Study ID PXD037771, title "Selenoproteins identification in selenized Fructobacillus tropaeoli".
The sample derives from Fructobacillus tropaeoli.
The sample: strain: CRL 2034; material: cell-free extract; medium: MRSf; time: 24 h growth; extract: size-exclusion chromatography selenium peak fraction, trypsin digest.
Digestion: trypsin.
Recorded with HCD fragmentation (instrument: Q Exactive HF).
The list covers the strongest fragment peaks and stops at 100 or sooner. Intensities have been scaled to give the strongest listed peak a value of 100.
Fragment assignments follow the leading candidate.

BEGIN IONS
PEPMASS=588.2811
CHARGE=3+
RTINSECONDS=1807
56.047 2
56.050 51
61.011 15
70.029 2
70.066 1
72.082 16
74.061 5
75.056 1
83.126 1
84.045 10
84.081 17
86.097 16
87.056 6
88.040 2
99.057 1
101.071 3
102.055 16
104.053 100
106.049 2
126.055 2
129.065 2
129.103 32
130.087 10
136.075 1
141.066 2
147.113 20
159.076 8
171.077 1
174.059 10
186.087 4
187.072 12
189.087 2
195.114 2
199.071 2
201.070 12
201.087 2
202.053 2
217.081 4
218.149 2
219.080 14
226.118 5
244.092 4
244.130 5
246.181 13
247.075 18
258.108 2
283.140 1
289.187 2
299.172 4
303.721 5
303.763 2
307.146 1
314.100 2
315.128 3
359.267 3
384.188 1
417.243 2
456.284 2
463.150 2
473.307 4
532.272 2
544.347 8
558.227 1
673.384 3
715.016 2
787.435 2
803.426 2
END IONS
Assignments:
m/z 147.113: y1 +K
m/z 74.061: y1++
m/z 246.181: y2 +V
m/z 359.267: y3 +L
m/z 473.307: y4 +N
m/z 544.347: y5 +A
m/z 673.384: y6 +E
m/z 787.435: y7 +N
m/z 247.075: b2 +MD
m/z 463.150: b4 +TD
m/z 129.103: y1-H2O
m/z 130.087: y1-NH3
m/z 456.284: y4-NH3
m/z 219.080: a2
m/z 186.087: int(GQ)
m/z 189.087: int(DT-CO)
m/z 199.071: int(DT-H2O)
m/z 201.087: int(AE)
m/z 217.081: int(DT)
m/z 244.092: int(EN)
m/z 244.130: int(DK)
m/z 299.172: int(ANL)
m/z 315.128: int(AEN)
m/z 72.082: imm V
m/z 84.045: imm E-H2O
m/z 84.081: imm K-NH3
m/z 86.097: imm L/I
m/z 87.056: imm N
m/z 88.040: imm D
m/z 101.071: imm Q
m/z 102.055: imm E
m/z 104.053: imm M
Best hit: MDTDKGQAENEANLVK [99%]
PTMs: none
Elemental formula: C71H119N21O29S
Theoretical neutral mass: 1761.8203 Da
Backbone bonds with an ion: 9 of 15
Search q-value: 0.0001
Taxon: Fructobacillus tropaeoli
Neutral mass: 1761.821 Da
Residues whose order the peaks leave open: M1-D2, T3-D4, K5-E9